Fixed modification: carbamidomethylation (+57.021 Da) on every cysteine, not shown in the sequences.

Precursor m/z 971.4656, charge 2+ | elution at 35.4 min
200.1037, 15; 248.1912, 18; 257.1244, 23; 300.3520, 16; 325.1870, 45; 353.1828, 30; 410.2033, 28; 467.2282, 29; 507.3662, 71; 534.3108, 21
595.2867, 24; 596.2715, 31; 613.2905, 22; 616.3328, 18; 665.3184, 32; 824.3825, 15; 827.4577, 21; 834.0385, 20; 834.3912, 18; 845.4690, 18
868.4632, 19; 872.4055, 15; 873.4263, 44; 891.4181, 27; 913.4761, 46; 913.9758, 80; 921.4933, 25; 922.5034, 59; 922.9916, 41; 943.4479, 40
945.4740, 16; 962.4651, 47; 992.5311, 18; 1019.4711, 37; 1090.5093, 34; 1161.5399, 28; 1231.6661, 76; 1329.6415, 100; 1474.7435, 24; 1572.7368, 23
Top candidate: QAGIGGEPAAAGAGCS[Phospho]PR[Label:13C(6)]PK[Label:2H(4)] (prob. 99%)
Calculated mass: 1940.9173 Da
Cleavages seen: 12 of 19
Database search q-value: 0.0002
Precursor neutral mass: 1940.917 Da
Order taken from the database: Q1-A2, G5-E7, P8-A9, C15-S16, P17-R18, P19-K20
Peak labels:
200.1037, 15 <b2>; 248.1912, 18 <y2>; 257.1244, 23 <b3>; 300.3520, 16 <none>; 325.1870, 45 <none>; 353.1828, 30 <b4-NH3>; 410.2033, 28 <b5-NH3>; 467.2282, 29 <b6-NH3>; 507.3662, 71 <y4>; 534.3108, 21 <none>
595.2867, 24 <b7-H2O>; 596.2715, 31 <b7-NH3>; 613.2905, 22 <b7>; 616.3328, 18 <y13-H3PO4(2+)>; 665.3184, 32 <y13(2+)>; 824.3825, 15 <none>; 827.4577, 21 <none>; 834.0385, 20 <none>; 834.3912, 18 <y6>; 845.4690, 18 <none>
868.4632, 19 <none>; 872.4055, 15 <none>; 873.4263, 44 <none>; 891.4181, 27 <y7>; 913.4761, 46 <none>; 913.9758, 80 <none>; 921.4933, 25 <y9-H3PO4>; 922.5034, 59 <none>; 922.9916, 41 <none>; 943.4479, 40 <none>
945.4740, 16 <none>; 962.4651, 47 <y8>; 992.5311, 18 <y10-H3PO4>; 1019.4711, 37 <y9>; 1090.5093, 34 <y10>; 1161.5399, 28 <y11>; 1231.6661, 76 <y13-H3PO4>; 1329.6415, 100 <y13>; 1474.7435, 24 <y16-H3PO4>; 1572.7368, 23 <y16>

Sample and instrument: Taxon: Homo sapiens. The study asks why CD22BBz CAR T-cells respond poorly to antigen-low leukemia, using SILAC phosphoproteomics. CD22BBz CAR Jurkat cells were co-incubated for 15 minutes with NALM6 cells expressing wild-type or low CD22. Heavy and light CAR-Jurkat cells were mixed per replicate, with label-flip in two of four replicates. Conditions of this sample: strain: Jurkat (CD22BBz CAR clone) co-incubated with NALM6; material: cells; time: 15 min co-incubation; extract: phosphopeptides (TiO2 and Fe-NTA enrichment); fraction: high pH fraction 6. The protein sample was treated with trypsin for digestion. The instrument was Q Exactive HF-X, and the fragmentation method was HCD.